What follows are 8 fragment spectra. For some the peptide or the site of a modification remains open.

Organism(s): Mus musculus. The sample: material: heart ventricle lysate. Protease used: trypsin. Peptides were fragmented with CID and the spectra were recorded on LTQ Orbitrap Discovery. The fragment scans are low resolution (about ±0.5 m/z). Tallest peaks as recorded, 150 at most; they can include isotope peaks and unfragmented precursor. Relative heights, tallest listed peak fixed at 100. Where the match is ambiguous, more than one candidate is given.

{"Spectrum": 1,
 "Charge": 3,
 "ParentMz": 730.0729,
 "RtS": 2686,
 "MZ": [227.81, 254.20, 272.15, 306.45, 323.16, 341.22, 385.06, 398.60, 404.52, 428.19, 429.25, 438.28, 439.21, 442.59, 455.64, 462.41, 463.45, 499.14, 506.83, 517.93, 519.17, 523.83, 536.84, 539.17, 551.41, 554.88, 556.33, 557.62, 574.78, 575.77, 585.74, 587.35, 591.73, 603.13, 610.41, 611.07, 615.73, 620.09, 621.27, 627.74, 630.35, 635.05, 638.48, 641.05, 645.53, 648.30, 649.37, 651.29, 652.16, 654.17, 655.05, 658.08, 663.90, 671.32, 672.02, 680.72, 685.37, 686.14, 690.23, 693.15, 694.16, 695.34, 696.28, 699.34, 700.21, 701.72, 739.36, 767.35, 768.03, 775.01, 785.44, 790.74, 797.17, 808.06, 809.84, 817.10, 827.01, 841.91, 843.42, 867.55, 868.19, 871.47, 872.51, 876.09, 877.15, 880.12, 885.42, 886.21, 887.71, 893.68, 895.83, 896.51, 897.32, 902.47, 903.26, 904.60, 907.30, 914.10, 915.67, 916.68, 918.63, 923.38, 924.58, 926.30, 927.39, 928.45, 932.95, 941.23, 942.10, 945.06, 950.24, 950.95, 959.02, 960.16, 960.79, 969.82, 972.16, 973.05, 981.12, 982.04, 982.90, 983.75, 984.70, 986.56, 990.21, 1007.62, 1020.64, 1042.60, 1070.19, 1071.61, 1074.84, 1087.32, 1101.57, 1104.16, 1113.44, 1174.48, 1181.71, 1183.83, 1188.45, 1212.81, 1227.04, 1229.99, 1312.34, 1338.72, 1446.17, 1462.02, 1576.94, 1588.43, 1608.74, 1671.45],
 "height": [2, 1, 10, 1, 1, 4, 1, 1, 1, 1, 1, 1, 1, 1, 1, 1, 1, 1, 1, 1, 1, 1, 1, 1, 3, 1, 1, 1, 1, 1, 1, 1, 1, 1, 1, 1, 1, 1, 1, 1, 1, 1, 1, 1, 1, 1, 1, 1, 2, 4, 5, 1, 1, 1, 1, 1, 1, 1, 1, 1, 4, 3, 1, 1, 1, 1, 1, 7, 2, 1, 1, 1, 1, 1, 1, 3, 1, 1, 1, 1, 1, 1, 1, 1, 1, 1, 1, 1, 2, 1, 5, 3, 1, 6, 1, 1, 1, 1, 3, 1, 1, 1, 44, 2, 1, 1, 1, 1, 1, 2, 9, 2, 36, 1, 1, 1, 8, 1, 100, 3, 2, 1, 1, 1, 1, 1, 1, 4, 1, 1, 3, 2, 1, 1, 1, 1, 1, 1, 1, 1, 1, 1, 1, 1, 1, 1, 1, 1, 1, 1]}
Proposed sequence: NILGGTVFREPIIC[+47.9847]KNIPR
Probability correct: 0.85
Next best: -
Chemical formula: C96H162N28O28S
Observed mass: 2187.197 Da
Residues the ladder does not order: N1-I2, G5-T6, R9-E10, P11-N16, P18-R19
Fragment assignments:
- 272.15: y2+
- 341.22: b3+
- 551.41: y9++
- 694.16: y11++
- 767.35: y12++
- 817.10: y13++
- 895.83: y15++
- 902.47: b16++
- 915.67: y16-H2O++
- 924.58: y16++
- 950.24: b17-H2O++
- 959.02: b17++
- 972.16: y17-H2O++
- 981.12: y17++

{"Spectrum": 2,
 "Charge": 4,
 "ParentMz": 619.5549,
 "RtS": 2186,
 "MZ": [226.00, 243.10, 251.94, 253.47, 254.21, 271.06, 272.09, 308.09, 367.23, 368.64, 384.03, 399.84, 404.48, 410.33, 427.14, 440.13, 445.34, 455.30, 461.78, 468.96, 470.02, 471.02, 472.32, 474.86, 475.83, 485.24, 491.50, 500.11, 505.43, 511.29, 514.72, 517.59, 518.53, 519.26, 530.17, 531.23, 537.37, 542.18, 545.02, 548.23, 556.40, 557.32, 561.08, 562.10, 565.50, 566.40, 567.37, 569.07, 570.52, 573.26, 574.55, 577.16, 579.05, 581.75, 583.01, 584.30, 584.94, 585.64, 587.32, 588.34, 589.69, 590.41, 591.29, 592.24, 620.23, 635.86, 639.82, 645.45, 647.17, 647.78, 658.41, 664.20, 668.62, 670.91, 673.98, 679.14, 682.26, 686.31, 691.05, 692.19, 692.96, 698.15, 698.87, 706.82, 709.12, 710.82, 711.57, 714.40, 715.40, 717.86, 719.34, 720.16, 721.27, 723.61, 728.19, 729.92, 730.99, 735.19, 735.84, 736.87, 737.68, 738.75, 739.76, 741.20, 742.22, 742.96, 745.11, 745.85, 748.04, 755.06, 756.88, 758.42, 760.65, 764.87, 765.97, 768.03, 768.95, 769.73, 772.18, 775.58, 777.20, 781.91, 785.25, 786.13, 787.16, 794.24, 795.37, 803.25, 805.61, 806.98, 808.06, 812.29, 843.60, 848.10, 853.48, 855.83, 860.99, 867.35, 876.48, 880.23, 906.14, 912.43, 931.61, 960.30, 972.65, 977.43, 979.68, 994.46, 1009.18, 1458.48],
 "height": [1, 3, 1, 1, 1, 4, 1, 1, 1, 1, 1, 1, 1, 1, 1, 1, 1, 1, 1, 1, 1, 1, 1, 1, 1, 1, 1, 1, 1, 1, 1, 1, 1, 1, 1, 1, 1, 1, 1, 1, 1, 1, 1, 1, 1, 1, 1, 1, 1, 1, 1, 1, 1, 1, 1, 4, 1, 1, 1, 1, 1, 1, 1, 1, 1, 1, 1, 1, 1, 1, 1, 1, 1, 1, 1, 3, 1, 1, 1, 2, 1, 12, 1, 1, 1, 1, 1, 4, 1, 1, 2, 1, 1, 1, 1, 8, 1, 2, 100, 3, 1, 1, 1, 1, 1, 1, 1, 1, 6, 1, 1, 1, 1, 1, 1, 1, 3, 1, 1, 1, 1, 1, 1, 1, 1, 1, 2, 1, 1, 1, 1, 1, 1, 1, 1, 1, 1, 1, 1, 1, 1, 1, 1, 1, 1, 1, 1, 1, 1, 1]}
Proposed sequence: [+57.0215]-NVLGHM[+15.9949]QQGGSPTPFDRNFATK
Probability correct: 0.30
Next best: -
Observed mass: 2474.190 Da
Fragment assignments:
- 243.10: a2+
- 271.06: b2+
- 584.30: y16+++
- 679.14: y18+++
- 698.15: y19+++
- 735.84: y20+++
- 748.04: y14++
- 768.95: y21+++

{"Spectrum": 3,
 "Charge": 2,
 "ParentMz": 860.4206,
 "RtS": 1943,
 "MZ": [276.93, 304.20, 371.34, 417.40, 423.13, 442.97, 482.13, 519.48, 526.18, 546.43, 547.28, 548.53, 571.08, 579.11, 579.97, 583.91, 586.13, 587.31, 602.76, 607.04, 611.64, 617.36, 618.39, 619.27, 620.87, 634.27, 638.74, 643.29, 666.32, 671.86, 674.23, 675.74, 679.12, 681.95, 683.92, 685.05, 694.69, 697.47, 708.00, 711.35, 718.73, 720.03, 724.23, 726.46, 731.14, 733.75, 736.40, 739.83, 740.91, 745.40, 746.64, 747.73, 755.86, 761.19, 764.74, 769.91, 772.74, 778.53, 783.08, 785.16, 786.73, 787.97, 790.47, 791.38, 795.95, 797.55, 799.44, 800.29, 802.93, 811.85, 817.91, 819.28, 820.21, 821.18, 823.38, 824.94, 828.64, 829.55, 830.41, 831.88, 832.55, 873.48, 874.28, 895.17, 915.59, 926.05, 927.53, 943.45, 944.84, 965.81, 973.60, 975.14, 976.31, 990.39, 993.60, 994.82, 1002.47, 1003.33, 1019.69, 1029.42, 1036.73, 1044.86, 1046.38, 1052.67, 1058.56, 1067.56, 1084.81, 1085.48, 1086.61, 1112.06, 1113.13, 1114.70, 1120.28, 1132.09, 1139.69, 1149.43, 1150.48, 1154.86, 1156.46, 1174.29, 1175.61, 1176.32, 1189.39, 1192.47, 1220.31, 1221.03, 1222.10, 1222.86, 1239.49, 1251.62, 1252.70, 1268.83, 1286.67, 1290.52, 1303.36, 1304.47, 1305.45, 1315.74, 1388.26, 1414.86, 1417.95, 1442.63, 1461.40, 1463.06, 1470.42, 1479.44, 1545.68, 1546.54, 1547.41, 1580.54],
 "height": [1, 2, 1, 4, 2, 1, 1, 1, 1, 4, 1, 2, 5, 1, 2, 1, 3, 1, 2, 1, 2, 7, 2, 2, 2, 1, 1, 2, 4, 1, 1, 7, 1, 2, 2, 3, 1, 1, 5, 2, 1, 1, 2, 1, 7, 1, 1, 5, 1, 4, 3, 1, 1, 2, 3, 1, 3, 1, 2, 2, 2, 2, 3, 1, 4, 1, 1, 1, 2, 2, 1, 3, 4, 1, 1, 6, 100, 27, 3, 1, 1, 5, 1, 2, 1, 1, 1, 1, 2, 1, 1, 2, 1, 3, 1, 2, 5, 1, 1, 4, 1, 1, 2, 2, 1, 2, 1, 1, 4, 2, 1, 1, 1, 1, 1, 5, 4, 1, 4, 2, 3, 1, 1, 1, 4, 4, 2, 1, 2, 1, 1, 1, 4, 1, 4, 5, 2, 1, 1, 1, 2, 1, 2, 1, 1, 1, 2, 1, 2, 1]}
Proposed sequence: [+57.0215]-ALEEAM[+15.9949]EQKAELER
Probability correct: 0.65
Next best: -
Observed mass: 1718.827 Da
Fragment assignments:
- 304.20: y2+
- 417.40: y3+
- 546.43: y4+
- 547.28: y4+ isotope
- 571.08: b5+
- 617.36: y5+
- 618.39: y5+ isotope
- 739.83: y12++
- 745.40: y6+
- 873.48: y7+
- 1002.47: y8+
- 1003.33: y8+ isotope
- 1149.43: y9+
- 1150.48: y9+ isotope
- 1156.46: b10-H2O+
- 1286.67: b11-NH3+
- 1545.68: b13+
- 1546.54: b13+ isotope

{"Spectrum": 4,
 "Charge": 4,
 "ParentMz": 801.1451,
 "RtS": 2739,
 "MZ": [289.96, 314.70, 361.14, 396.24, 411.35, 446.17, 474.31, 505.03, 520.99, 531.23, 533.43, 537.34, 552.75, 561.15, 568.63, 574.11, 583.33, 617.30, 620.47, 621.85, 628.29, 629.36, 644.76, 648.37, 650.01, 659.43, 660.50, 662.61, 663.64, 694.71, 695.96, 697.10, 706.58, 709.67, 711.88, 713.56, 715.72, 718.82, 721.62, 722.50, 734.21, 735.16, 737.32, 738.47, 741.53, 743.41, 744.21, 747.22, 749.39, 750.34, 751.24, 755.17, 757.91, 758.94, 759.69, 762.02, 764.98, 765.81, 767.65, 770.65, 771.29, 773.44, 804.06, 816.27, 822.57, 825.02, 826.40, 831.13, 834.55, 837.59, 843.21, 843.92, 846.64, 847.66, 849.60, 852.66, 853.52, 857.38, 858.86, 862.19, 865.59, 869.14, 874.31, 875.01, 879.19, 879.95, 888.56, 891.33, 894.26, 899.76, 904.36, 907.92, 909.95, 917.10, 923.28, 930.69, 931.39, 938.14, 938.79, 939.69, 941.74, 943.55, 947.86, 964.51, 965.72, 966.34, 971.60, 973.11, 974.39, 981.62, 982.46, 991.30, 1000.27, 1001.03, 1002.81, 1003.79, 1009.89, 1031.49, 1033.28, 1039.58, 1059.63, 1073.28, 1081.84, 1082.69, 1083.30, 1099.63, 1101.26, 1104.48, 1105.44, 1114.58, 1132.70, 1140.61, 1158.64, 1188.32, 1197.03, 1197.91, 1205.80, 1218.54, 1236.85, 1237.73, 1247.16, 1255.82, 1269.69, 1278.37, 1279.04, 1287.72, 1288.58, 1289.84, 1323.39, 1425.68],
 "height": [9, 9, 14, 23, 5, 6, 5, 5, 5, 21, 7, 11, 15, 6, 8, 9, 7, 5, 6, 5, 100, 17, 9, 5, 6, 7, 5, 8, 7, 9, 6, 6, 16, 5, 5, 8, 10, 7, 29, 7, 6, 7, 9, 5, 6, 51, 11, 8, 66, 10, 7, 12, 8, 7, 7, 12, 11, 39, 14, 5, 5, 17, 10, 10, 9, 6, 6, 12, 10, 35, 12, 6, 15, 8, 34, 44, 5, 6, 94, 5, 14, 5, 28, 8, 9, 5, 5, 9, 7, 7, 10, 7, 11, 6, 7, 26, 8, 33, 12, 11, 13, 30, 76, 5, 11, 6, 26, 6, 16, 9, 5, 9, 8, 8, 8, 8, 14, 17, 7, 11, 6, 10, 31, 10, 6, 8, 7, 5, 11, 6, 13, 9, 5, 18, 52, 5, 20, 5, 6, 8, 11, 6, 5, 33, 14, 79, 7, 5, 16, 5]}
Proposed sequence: unidentified
Observed mass: 3200.551 Da

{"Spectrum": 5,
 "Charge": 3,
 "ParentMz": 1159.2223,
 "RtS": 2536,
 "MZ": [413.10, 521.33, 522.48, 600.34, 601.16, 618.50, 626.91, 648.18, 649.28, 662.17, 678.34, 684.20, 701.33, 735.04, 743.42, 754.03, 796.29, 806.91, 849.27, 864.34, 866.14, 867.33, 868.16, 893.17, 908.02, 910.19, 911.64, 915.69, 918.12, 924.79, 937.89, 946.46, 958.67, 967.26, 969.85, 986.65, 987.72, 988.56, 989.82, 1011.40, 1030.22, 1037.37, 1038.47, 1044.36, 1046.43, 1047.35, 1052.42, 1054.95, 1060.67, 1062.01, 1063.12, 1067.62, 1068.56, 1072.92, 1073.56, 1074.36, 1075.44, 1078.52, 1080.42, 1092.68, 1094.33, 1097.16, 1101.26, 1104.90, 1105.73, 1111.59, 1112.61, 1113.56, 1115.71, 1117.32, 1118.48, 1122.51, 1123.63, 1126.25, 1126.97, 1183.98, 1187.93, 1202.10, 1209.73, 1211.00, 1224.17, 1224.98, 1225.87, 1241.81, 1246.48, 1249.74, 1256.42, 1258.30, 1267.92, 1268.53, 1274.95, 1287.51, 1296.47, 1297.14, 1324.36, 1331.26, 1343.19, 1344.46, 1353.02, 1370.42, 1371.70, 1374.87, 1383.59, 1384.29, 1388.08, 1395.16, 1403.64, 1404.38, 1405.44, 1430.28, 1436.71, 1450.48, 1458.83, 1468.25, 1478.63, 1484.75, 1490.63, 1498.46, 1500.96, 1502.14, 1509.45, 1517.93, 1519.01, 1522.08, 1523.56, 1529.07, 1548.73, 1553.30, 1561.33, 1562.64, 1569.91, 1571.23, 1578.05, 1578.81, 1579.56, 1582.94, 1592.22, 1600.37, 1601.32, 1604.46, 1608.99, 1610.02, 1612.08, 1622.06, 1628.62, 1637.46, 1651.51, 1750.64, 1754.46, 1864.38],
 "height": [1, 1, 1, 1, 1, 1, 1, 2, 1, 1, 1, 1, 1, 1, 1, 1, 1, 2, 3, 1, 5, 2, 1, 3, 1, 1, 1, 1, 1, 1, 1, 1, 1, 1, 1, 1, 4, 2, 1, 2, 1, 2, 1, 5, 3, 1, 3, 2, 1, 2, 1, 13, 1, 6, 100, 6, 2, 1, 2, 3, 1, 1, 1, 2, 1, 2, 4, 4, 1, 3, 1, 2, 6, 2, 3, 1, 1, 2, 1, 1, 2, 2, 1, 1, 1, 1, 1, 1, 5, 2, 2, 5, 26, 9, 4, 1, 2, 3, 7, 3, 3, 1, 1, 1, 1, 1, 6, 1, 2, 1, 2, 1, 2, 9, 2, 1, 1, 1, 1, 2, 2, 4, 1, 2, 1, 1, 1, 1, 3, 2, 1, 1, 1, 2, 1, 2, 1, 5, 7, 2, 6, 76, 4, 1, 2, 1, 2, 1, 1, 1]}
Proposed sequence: [+57.0215]-SLPSVETLGC[+57.0215]TSVIC[+57.0215]SDKTGTLTTNQM[+15.9949]SVC[+57.0215]R
Probability correct: 0.65
Next best: -
Observed mass: 3474.645 Da
Fragment assignments:
- 866.14: b16-H2O++
- 1044.36: y18++
- 1073.56: y29+++ or a10+
- 1112.61: y9+
- 1224.17: b23-H2O++
- 1296.47: y23++
- 1353.02: y24++
- 1403.64: y25++
- 1468.25: y26++
- 1517.93: y27++
- 1561.33: y28++
- 1610.02: y29++

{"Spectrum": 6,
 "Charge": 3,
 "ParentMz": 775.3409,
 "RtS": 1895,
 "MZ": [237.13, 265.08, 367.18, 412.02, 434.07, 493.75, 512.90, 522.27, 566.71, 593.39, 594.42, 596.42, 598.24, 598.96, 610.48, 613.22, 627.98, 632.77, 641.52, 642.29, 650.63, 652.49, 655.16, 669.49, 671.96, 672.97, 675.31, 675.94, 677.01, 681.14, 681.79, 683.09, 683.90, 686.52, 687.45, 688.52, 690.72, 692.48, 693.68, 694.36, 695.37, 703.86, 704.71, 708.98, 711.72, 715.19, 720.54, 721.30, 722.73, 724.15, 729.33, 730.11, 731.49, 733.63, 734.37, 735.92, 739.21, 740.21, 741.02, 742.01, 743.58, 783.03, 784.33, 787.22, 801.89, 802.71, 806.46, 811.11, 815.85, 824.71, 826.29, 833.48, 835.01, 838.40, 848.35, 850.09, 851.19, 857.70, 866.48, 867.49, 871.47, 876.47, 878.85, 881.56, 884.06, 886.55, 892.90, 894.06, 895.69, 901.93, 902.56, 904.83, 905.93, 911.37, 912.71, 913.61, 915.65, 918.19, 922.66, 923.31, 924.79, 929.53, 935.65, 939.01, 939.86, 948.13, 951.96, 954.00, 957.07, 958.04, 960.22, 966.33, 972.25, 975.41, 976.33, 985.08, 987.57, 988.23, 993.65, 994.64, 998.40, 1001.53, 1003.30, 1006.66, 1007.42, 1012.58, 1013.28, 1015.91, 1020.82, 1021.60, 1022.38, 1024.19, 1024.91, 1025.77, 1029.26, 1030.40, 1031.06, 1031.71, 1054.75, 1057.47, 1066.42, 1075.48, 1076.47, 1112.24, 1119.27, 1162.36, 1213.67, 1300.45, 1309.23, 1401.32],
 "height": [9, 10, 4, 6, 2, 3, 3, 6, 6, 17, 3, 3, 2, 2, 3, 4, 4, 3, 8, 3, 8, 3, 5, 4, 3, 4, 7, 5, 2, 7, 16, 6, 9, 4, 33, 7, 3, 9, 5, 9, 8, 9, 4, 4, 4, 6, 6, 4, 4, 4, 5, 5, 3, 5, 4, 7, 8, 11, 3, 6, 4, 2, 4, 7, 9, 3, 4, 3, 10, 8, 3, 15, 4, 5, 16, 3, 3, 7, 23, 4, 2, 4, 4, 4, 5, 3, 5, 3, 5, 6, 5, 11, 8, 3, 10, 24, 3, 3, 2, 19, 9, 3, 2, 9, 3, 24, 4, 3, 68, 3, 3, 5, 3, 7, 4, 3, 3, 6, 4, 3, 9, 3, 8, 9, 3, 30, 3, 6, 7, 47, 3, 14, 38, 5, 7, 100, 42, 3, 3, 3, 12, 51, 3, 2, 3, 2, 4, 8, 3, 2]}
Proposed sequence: TYFSC[+57.0215]TSAH[+57.0215]TSTGDGTAM[+15.9949]VTR
Probability correct: 0.70
Next best: -
Observed mass: 2323.001 Da
Fragment assignments:
- 237.13: a2+
- 265.08: b2+
- 522.27: y4+
- 593.39: y5+
- 594.42: y5+ isotope
- 687.45: y19+++
- 692.48: b12-H2O++
- 694.36: y6+
- 703.86: y13++
- 739.21: y14++
- 815.85: b15++
- 833.48: y16++
- 848.35: y8-H2O+
- 866.48: y8+ or b16++
- 913.61: y17++
- 923.31: y9+
- 948.13: y18-H2O++
- 957.07: y18++
- 1021.60: y19-H2O++
- 1024.91: b19++
- 1030.40: y19++
- 1066.42: b20-H2O++
- 1075.48: b20++
- 1300.45: b11+

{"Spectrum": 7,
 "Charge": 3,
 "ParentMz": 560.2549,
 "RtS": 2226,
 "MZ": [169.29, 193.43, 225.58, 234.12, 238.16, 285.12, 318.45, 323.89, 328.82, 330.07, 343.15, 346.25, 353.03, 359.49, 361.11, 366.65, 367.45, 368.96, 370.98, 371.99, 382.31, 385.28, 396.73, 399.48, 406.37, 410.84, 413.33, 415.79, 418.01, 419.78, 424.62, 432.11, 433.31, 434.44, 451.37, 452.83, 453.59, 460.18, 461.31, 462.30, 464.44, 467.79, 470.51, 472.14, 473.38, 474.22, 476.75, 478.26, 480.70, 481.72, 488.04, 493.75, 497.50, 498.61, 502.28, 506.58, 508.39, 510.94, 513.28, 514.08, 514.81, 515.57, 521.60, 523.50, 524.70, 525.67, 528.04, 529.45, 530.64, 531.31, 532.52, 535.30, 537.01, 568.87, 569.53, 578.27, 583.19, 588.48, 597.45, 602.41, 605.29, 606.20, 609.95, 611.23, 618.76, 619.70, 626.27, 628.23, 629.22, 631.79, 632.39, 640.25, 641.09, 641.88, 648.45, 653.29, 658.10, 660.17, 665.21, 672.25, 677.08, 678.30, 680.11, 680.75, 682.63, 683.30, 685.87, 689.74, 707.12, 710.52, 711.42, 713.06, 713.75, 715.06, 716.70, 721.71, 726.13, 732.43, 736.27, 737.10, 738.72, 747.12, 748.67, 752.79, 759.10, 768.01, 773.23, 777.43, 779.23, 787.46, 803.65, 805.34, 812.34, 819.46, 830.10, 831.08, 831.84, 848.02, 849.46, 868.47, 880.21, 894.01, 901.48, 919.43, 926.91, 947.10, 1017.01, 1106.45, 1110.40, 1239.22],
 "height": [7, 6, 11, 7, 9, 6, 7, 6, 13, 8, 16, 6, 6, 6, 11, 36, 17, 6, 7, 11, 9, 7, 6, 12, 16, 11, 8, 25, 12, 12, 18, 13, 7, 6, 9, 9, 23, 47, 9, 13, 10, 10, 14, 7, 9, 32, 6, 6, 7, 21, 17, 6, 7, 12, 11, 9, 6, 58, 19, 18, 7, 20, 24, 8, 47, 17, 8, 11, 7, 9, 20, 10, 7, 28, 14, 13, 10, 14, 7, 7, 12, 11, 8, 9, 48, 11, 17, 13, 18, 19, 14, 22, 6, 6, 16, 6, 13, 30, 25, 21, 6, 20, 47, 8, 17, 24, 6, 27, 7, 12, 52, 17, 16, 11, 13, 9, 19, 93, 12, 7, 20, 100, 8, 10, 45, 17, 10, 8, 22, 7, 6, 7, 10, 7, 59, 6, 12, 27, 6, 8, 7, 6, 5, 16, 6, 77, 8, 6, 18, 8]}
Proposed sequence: [+57.0215]-SLTSEDSAVYYC[+57.0215]AR
Probability correct: 0.40
Next best: -
Observed mass: 1677.743 Da
Fragment assignments:
- 366.65: y5++
- 424.62: b8++
- 451.37: y7++
- 474.22: b9++
- 568.87: y4+
- 711.42: y12++
- 715.06: y5-NH3+
- 752.79: b13++
- 830.10: b8-H2O+
- 848.02: b8+
- 947.10: b9+

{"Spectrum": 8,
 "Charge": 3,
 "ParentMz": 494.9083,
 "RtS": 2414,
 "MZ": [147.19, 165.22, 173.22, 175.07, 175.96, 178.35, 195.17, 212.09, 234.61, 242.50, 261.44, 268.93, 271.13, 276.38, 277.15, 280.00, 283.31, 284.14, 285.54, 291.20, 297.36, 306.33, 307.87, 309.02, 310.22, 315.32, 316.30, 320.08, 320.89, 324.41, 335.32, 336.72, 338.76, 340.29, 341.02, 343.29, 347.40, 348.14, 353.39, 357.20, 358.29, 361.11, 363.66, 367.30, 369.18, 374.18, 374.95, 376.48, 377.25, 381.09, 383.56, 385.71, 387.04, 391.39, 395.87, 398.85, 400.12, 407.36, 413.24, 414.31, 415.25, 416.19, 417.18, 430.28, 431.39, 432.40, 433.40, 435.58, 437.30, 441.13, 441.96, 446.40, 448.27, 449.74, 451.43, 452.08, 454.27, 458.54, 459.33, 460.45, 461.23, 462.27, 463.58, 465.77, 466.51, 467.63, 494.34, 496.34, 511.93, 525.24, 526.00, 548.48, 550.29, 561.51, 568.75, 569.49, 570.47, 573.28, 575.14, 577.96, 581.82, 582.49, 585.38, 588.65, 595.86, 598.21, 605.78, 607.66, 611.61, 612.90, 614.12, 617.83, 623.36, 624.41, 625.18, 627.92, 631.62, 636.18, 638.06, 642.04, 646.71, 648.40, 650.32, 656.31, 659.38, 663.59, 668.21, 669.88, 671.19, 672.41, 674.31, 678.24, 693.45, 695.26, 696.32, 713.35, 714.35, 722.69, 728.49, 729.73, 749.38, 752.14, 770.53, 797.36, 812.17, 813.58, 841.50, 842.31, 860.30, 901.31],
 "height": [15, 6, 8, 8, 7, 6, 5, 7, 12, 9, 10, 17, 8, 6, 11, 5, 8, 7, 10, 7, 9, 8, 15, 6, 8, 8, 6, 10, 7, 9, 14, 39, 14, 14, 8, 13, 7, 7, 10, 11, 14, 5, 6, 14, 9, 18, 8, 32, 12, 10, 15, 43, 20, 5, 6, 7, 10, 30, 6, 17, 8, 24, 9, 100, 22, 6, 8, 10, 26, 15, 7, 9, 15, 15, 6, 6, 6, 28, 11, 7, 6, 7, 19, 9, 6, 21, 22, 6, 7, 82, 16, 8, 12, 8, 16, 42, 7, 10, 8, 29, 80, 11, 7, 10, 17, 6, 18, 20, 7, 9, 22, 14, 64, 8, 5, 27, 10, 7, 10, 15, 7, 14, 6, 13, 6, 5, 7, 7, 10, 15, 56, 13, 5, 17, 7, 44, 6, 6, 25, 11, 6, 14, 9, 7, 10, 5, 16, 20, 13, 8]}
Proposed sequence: [+57.0215]-DGVREVFEM[+15.9949]ATR
Probability correct: 0.40
Next best: -
Observed mass: 1481.703 Da
Fragment assignments:
- 173.22: b1+
- 175.07: y1+
- 307.87: b5++
- 357.20: b6++
- 385.71: y6++ or y9+++
- 577.96: y9++
- 623.36: y5+
- 624.41: y5+ isotope
- 713.35: b6+
- 714.35: b6+ isotope